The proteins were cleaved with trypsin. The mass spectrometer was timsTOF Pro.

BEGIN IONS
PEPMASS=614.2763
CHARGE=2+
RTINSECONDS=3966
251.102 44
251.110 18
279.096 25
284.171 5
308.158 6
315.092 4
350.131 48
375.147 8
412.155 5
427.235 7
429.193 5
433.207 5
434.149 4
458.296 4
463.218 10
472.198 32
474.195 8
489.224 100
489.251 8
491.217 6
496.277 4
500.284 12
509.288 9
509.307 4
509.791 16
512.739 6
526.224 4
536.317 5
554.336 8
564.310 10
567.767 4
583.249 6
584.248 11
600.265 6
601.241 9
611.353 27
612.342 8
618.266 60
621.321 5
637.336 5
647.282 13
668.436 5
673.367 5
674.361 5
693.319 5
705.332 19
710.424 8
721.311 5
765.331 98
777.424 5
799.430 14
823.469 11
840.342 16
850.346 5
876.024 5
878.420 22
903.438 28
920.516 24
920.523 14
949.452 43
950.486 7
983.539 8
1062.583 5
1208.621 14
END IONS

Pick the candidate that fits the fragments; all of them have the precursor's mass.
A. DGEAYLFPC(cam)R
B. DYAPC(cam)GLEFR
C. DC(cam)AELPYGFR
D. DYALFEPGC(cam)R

D, i.e. DYALFEPGC(cam)R.

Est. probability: 0.99
Matched peaks:
- 251.102: a2
- 279.096: b2
- 350.131: b3
- 375.147: y3-17
- 463.218: b4
- 472.198: y4-17
- 489.224: y4
- 600.265: y5-18
- 601.241: y5-17
- 618.266: y5
- 721.311: b6-18
- 765.331: y6
- 878.420: y7
- 949.452: y8